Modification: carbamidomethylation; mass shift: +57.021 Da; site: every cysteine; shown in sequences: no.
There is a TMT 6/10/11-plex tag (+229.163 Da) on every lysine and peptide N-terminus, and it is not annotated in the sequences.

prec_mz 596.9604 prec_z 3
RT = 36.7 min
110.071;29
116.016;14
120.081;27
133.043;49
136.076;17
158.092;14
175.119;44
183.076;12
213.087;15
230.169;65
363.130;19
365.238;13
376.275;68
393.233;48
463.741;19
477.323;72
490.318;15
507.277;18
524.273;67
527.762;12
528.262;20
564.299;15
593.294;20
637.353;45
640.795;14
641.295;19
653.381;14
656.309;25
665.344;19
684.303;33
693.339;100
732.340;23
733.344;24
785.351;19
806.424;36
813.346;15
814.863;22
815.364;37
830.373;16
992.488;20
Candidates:
  NYGELADCCTK [98%]
Mods: only the fixed ones
Formula: C69[13C]8H123N17[15N]2O25S2
Calculated mass: 1787.8588 Da
Backbone bonds with an ion: 8 of 10
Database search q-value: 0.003
Protein's organism: Mus musculus
Precursor neutral mass: 1787.859 Da
Specificity: one end was not made by the enzyme
Residues the ladder does not order: N1-Y2, A6-D7
Marked peaks:
110.071;29 [?]
116.016;14 [?]
120.081;27 [?]
133.043;49 [imm. C(cam)]
136.076;17 [imm. Y]
158.092;14 [?]
175.119;44 [?]
183.076;12 [?]
213.087;15 [?]
230.169;65 [intact tag]
363.130;19 [?]
365.238;13 [?]
376.275;68 [y1]
393.233;48 [?]
463.741;19 [?]
477.323;72 [y2]
490.318;15 [?]
507.277;18 [b2]
524.273;67 [?]
527.762;12 [?]
528.262;20 [?]
564.299;15 [b3]
593.294;20 [?]
637.353;45 [y3]
640.795;14 [?]
641.295;19 [?]
653.381;14 [?]
656.309;25 [?]
665.344;19 [a4]
684.303;33 [?]
693.339;100 [b4]
732.340;23 [?]
733.344;24 [?]
785.351;19 [?]
806.424;36 [b5]
813.346;15 [?]
814.863;22 [?]
815.364;37 [?]
830.373;16 [?]
992.488;20 [b7]

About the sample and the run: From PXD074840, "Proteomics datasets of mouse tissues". The origin of the sample is Mus musculus. Sample conditions: strain: C57BL/6N; sex: male and female mixed in TMT set. Enzyme used for proteolysis: trypsin. The instrument was Orbitrap Exploris 240, and the fragmentation method was HCD.